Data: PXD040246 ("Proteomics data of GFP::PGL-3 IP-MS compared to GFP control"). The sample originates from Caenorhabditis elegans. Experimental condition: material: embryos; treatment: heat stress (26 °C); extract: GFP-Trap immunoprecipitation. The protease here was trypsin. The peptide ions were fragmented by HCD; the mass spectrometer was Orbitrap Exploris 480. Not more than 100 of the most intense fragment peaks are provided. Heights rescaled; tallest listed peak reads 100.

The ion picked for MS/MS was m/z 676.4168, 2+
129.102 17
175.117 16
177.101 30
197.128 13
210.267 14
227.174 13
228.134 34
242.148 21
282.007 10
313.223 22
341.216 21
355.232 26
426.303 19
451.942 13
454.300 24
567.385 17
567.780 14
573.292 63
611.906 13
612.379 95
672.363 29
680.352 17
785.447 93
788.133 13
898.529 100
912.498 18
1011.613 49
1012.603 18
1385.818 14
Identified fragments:
  175.117 y1
  573.292 y5
  672.363 y6
  785.447 y7
  898.529 y8
  1011.613 y9
  228.134 b3
  341.216 b4
  454.300 b5
  567.385 b6
  129.102 a2
  313.223 a4
  426.303 a5
  197.128 int VP
  227.174 int LL
  242.148 int GAL
  355.232 int GALL
Match: VGALLILVPETAR - 99%
Modified residues: none; Elemental formula: C62H110N16O17; Monoisotopic mass: 1350.8235 Da; Precursor error: -3.3 ppm; Intensity explained: 68%; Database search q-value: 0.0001; Protein: LIn-8 Domain containing (lido-8, Q9N5J2); Protein's organism: Caenorhabditis elegans; Measured neutral mass: 1350.819 Da; Order not shown by the fragments: V1-A3, P9-A12